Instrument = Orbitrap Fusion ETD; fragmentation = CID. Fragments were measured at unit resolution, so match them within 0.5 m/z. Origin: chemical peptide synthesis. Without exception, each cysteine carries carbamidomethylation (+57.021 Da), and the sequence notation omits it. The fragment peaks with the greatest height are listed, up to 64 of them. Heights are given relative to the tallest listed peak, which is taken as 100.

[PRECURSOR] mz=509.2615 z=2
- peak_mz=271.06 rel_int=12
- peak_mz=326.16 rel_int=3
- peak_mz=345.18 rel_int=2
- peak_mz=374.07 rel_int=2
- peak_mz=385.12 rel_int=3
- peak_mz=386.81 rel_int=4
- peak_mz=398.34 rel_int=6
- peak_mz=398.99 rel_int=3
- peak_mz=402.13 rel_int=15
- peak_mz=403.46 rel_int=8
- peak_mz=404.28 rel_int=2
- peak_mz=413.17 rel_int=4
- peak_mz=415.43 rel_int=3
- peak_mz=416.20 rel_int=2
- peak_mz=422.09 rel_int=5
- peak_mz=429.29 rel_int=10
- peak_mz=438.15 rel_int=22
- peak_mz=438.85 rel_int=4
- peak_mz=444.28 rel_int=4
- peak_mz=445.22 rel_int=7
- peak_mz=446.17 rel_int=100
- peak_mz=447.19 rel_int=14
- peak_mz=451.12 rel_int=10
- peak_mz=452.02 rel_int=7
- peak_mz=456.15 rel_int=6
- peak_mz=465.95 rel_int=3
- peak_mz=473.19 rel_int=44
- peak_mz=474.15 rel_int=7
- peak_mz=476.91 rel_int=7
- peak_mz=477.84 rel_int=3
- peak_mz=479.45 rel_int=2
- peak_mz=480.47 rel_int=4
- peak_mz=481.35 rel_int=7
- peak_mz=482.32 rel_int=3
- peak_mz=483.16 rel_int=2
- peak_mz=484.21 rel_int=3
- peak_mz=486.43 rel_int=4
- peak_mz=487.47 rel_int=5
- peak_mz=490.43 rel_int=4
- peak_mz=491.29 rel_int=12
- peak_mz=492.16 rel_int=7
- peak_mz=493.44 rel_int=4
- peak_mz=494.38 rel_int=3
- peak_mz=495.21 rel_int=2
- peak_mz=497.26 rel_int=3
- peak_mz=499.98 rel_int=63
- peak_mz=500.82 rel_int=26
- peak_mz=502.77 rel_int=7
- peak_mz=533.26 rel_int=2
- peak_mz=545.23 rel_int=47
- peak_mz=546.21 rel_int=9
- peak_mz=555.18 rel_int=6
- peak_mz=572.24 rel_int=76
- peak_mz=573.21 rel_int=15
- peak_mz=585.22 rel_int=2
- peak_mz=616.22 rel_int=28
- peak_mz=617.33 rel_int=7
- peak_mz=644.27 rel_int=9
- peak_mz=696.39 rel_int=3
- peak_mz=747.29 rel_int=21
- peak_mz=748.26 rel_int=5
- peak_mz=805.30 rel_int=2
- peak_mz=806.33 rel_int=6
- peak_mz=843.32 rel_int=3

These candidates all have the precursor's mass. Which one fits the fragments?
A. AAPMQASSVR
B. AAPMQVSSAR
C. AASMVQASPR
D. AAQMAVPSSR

Pick D, AAQMAVPSSR.

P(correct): 0.99
Fragment ions: 446.17 y4 | 545.23 y5 | 616.22 y6 | 747.29 y7 | 438.15 y8^2+ | 271.06 b3 | 402.13 b4 | 473.19 b5 | 572.24 b6 | 843.32 b9 | 385.12 b4-NH3 | 456.15 b5-NH3 | 555.18 b6-NH3 | 429.29 y8-H2O^2+ or y4-NH3 | 499.98 precursor-H2O^2+ | 447.19 y4 isotope | 474.15 b5 isotope | 546.21 y5 isotope | 573.21 b6 isotope | 617.33 y6 isotope | 748.26 y7 isotope